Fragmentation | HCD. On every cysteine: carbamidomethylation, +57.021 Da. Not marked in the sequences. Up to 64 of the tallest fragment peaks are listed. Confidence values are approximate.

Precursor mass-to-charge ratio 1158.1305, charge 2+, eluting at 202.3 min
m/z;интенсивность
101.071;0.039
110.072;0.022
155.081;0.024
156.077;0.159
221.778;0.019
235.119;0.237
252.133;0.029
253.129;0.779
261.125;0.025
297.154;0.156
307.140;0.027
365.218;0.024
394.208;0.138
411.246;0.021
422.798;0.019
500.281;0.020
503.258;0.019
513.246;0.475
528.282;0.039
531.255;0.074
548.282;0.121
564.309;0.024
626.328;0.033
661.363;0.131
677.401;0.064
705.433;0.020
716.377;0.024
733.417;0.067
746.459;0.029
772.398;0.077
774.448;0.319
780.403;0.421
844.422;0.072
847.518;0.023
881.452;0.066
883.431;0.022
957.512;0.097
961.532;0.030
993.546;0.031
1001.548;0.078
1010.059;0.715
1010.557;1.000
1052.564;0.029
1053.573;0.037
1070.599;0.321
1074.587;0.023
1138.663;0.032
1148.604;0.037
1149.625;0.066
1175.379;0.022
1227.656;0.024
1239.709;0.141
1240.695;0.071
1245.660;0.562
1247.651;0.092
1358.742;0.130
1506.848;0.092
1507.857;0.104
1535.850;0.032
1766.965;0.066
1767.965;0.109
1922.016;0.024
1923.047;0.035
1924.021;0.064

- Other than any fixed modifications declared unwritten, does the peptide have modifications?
  No reportable modification.

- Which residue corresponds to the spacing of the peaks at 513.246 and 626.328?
  Here the gap is 113.082, a match for leucine or isoleucine (L/I) with its residue mass of 113.084.

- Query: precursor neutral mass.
  Using (m/z − 1.00728) × 2, the mass is 2314.246 Da.

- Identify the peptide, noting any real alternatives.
  PAQPPGPAQILPPGLTPGLPYPH
Confidence: near certain
Not ruled out: none

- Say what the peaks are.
  1010.557: y20++ isotope, 253.129: y2, 1010.059: y20++, 1245.660: y12, 513.246: y4, 780.403: y7, 1070.599: b11, 235.119: y2-H2O, 156.077: y1, 297.154: b3, 394.208: b4, 1358.742: y13, 548.282: b6, 1767.965: y17, 1507.857: a16, 957.512: b10, 1001.548: y20-NH3++, 531.255: b6-NH3, 844.422: b9, 1149.625: parent-NH3++, 881.452: y8, 101.071: Q immonium, 528.282: internal PGLPY, 1148.604: y11, 1053.573: b11-NH3, 626.328: y5, 1535.850: b16, 961.532: y19++, 252.133: internal PPG, 261.125: internal PY, 716.377: b8, 155.081: internal PG, 1227.656: y12-H2O, 365.218: internal LPPG, 564.309: internal PGPAQI, 110.072: H immonium

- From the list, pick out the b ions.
  b3, b4, b6, b8, b9, b10, b11 and b16.

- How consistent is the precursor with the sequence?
  Error -0.4 ppm vs. calculated m/z 1158.1310.